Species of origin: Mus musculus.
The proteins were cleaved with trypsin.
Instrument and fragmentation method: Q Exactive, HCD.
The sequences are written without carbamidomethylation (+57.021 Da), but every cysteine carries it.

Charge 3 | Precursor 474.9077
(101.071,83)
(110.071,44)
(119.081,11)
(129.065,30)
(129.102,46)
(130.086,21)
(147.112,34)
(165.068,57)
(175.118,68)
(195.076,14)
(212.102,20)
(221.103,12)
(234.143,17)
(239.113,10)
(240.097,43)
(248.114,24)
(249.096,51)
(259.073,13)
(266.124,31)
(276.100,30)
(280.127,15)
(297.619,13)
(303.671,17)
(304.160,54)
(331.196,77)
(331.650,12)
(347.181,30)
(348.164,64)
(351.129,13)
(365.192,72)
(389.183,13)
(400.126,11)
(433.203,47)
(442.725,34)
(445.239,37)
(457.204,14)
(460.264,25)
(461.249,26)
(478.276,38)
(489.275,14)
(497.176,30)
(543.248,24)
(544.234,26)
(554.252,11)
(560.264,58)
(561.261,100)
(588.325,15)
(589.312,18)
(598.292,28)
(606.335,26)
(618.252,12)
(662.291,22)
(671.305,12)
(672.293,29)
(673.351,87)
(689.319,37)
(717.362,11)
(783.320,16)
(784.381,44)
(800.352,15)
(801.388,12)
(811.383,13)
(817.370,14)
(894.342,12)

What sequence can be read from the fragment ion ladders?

Neutral mass 1421.701 Da (precursor m/z 474.9077, 3+).

y fragments, read from the C-terminus, starting with one water and one proton (19.018):
y1 175.118: +156.100 = R
y2 304.160: +129.042 = E
y3 433.203: +129.043 = E
y4 561.261: +128.058 = Q
y5 689.319: +128.058 = Q
y6 817.370: +128.051 = Q
How far from the last y ion to MH+? 605.34 = unidentified residues

b fragments, read from the N-terminus, starting with one proton (1.007):
b2 266.124: +265.117 = a mass that would fit H + Q
b3 365.192: +99.068 = V
b4 478.276: +113.084 = L/I
b5 606.335: +128.059 = Q

So far the sequence reads {265.117}VLQQQQEER, with masses in place of the unread parts. L stands for leucine or isoleucine, which have the same mass.

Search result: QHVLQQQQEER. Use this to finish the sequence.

QH accounts for the 265.117 gap (calc. 265.117).
Peptide mass: 1421.701 Da (calculated).

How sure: 99%
Annotation:
* 101.071 = a1
* 110.071 = imm H
* 175.118 = y1
* 248.114 = b2-H2O
* 249.096 = b2-NH3
* 266.124 = b2
* 303.671 = b5++
* 304.160 = y2
* 347.181 = b3-H2O
* 348.164 = b3-NH3
* 365.192 = b3
* 433.203 = y3
* 460.264 = b4-H2O
* 461.249 = b4-NH3
* 478.276 = b4
* 543.248 = y4-H2O
* 544.234 = y4-NH3
* 561.261 = y4
* 588.325 = b5-H2O
* 589.312 = b5-NH3
* 606.335 = b5
* 671.305 = y5-H2O
* 672.293 = y5-NH3
* 689.319 = y5
* 717.362 = b6-NH3
* 800.352 = y6-NH3
* 817.370 = y6
Another precursor seems to contribute: M[Oxidation]QLDNPSK (2+), giving y1 147.112, y2 234.143, b2 276.100, y3 331.196, b3 389.183, y4 445.239, y5 560.264, b5 618.252, y6 673.351